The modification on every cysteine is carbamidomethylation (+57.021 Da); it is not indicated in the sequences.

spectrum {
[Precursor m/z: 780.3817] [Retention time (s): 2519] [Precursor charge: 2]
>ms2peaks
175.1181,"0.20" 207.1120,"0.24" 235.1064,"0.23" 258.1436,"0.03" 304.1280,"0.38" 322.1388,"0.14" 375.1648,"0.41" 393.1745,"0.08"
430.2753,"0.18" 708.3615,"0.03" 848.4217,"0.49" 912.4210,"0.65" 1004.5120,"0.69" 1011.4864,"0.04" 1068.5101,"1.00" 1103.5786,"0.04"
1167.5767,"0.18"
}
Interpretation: AYSAVGVGM[Oxidation]YDALAR (99%)
Modifications: oxidation on M9
Monoisotopic mass: 1558.7450 Da
Share of listed intensity explained: 100%
Observed mass: 1558.749 Da
Stretches of unproven order: A1-Y2, G8-M9, Y10-D11, A12-A14
Peak annotations:
y10+	1068.5101
y10-CH4SO+	1004.5120
y8+	912.4210
y8-CH4SO+	848.4217
b4-H2O+	375.1648
b3-H2O+	304.1280
a2+	207.1120
b2+	235.1064
y1+	175.1181
y11+	1167.5767
y4+	430.2753
b3+	322.1388
b4+	393.1745
y9+	1011.4864
y11-CH4SO+	1103.5786
SAV internal	258.1436
y6+	708.3615

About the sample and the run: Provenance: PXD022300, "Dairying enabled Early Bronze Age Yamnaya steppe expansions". Recorded for this sample: organism: Homo sapiens; material: dental calculus (ancient). Digest: trypsin. Recorded on Q Exactive HF.